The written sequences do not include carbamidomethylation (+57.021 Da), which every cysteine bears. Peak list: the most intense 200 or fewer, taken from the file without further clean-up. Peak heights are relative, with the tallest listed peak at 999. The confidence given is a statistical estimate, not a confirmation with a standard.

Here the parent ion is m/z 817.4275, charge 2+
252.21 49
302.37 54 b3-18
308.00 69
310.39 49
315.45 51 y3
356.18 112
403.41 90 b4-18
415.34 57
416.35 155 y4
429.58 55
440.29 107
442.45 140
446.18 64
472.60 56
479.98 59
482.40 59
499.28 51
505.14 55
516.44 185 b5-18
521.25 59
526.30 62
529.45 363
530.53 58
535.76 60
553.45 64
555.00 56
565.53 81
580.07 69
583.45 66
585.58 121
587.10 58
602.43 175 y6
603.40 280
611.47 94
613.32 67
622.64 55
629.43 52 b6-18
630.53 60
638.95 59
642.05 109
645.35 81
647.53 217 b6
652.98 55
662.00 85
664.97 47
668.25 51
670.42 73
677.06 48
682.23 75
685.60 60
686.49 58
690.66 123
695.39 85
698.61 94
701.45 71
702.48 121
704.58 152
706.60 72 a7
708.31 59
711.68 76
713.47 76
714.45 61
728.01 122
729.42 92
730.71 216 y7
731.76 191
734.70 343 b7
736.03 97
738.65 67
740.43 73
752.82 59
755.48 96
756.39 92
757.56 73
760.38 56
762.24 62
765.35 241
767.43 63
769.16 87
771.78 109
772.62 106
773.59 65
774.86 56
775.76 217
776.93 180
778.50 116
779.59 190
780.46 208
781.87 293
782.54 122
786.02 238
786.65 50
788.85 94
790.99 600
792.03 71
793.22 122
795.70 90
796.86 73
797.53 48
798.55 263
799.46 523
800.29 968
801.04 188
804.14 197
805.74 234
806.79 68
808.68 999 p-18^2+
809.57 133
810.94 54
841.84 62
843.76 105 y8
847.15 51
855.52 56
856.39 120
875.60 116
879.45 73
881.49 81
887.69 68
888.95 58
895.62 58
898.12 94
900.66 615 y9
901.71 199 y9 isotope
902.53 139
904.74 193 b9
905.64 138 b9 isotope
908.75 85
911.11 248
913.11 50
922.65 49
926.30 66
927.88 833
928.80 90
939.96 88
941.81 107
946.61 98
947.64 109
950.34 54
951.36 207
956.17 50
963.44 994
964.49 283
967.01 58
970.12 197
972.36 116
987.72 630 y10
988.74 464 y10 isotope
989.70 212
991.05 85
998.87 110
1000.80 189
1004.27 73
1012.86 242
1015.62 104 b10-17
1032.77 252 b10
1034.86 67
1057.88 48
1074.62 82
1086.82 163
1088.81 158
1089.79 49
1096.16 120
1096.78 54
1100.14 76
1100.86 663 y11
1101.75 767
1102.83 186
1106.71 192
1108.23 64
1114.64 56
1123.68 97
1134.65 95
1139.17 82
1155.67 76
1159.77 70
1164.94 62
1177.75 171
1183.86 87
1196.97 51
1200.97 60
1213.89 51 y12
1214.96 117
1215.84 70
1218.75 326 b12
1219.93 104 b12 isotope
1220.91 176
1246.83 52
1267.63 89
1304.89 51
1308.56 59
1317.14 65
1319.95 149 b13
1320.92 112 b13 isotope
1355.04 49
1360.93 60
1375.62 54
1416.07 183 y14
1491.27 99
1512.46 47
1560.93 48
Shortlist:
  AM[Oxidation]TTIISGLQGETPAK 99%
PTMs: oxidation on M2
Chemical formula: C69H120N18O25S
Monoisotopic mass: 1632.8393 Da
Error: +0.7 ppm
Share of listed intensity explained: 25%
Backbone bonds with an ion: 10 of 15
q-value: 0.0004
Neutral mass: 1632.840 Da

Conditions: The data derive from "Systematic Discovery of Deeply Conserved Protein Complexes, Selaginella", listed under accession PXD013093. Biological source: Selaginella moellendorffii. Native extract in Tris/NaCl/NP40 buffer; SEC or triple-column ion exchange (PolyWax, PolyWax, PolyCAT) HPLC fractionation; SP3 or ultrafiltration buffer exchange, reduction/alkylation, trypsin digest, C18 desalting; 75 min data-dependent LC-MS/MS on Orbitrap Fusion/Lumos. Experimental condition: run type: fraction series; material: green tissue; extract: native protein extract, size exclusion chromatography; fraction: SEC fraction 33. The peptides come from proteins digested with trypsin. Mass spectrometer used: Orbitrap Fusion Lumos. Fragment masses are of low resolution, good to about 0.5 m/z.